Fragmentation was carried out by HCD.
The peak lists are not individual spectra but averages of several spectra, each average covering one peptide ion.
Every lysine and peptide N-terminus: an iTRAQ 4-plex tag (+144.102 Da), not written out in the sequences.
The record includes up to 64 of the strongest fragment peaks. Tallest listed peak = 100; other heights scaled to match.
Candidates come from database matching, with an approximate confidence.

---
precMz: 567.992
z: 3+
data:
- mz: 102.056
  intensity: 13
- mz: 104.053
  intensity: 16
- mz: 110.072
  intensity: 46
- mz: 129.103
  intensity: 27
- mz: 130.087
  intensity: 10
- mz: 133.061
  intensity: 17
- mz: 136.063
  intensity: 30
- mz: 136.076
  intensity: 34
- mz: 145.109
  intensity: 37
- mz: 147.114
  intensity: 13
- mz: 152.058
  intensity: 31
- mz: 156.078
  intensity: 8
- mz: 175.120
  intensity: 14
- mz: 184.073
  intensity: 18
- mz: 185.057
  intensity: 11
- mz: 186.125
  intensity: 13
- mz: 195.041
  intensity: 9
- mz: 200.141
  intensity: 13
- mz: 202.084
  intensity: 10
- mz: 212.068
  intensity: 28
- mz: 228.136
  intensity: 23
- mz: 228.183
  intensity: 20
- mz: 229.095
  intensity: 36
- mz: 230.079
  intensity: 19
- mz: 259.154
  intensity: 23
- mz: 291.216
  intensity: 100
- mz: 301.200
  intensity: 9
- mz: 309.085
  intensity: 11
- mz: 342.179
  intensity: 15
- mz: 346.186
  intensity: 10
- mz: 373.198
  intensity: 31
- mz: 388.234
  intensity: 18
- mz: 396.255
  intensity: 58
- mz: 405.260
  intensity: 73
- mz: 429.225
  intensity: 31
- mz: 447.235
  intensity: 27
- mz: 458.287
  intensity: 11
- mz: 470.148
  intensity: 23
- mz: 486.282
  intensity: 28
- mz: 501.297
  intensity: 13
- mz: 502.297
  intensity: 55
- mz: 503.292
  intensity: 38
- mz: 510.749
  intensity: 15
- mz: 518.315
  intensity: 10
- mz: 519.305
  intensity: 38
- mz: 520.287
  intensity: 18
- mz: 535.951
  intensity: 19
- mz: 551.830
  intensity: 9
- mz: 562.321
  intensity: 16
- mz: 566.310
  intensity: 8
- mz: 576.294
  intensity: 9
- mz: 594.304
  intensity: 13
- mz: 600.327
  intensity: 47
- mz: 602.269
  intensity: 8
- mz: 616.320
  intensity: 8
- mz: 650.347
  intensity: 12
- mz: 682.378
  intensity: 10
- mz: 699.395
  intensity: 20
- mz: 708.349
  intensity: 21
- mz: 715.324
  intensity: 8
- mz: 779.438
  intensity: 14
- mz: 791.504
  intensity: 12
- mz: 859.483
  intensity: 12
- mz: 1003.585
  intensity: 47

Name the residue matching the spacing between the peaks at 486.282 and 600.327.
The gap equals 114.045 and corresponds to asparagine (N), which has a residue mass of 114.043.

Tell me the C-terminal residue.
K, that is, lysine.

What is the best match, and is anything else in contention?
NNINVPDNNKK
ID confidence: 95%

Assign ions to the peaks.
intact tag (145.109) | b_1 (259.154) | y_1 (291.216) | internal NIN (342.179) | b_2 (373.198) | y_4++ (396.255) | a_3 (458.287) | b_3 (486.282) | internal NNK (501.297) | y_6++ (502.297) | y_7++ (551.830) | parent-NH3+++ (562.321) | b_4 (600.327) | internal DNNK (616.320) | b_5 (699.395) | y_4 (791.504) | y_6 (1003.585)

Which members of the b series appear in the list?
b1, b2, b3, b4 and b5.

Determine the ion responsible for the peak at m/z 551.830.
The annotation at m/z 551.830 is y_7++, which stands for the last 7 residues (VPDNNKK), charge 2+.

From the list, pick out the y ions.
y1, y4, y6 and y7.